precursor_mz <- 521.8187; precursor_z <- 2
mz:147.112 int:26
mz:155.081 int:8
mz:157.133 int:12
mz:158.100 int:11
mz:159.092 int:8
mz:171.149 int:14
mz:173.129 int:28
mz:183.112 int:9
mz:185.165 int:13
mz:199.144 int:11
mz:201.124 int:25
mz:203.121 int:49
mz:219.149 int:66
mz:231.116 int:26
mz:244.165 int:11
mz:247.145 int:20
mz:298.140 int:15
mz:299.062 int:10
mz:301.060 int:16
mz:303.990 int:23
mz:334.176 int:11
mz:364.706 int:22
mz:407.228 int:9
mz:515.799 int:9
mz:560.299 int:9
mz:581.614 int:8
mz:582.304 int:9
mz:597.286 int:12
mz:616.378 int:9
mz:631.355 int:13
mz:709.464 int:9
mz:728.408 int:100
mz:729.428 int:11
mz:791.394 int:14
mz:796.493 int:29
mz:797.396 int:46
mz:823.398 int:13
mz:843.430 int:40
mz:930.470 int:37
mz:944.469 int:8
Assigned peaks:
147.11 → y1
219.15 → a2
244.17 → y2
247.15 → b2
334.18 → b3
709.46 → y7
796.49 → y8
Sequence: FVSPAILAPK (probable)
Theoretical neutral mass: 1041.6223 Da | Precursor error: +0.6 ppm | Share of listed intensity explained: 21% | Backbone bonds with an ion: 4 of 9 | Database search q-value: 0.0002 | Protein's organism: Bos taurus | Observed mass: 1041.623 Da | Residues whose order the peaks leave open: F1-V2, P4-A8

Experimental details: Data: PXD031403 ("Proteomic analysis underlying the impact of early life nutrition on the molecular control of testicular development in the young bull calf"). The sample under study is from Bos taurus. Experimental condition: material: testes parenchyma. Cleavage enzyme: trypsin. The measurements used Q Exactive as the mass spectrometer and HCD for fragmentation.